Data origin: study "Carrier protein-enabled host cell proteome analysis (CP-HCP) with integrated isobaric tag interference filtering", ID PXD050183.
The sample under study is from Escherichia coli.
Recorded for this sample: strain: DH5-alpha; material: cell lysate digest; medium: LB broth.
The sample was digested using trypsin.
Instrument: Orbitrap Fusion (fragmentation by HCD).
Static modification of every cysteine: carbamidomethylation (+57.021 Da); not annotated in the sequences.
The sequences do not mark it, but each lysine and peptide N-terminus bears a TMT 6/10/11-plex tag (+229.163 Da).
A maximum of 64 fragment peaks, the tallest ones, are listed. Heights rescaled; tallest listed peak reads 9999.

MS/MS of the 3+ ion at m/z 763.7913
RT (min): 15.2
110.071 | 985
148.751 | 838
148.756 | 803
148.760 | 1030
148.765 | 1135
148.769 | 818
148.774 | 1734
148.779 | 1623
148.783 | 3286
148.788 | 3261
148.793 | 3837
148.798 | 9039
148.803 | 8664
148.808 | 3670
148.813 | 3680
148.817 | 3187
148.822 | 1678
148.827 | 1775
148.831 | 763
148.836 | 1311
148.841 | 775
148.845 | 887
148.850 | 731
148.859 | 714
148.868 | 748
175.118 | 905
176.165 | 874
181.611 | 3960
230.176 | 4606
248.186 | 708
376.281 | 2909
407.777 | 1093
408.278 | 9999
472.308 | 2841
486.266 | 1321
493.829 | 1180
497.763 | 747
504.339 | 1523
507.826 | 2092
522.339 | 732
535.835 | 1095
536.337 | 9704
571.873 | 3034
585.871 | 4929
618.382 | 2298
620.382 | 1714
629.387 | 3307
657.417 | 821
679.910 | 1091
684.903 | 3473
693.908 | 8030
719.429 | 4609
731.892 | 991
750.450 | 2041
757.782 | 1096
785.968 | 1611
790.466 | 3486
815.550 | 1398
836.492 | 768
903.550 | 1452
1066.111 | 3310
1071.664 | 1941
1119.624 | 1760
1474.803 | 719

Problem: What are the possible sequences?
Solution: KLDQAGVSELATNQK, probability 0.99

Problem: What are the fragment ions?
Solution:
408.28: b3++
536.34: b6++
693.91: b9++
585.87: b7++
719.43: y4+
790.47: y5+
684.90: b9-H2O++
629.39: b8++
376.28: y1+
472.31: b4++
618.38: y3+
507.83: b5++
750.45: b10++
1071.66: b6+
1119.62: y8+
620.38: b8-H2O++
785.97: b11++
504.34: y2+
903.55: y6+
815.55: b3+
757.78: parent-H2O+++
836.49: b12++
1474.80: y12+

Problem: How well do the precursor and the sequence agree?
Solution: Error in ppm: +9.3 (calculated m/z 763.7842).

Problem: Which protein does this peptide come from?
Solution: tRNA (guanine-N(1)-)-methyltransferase (trmD, P0A875), residues 93 to 107.

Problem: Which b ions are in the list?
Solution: b3, b4, b5, b6, b7, b8, b9, b10, b11 and b12.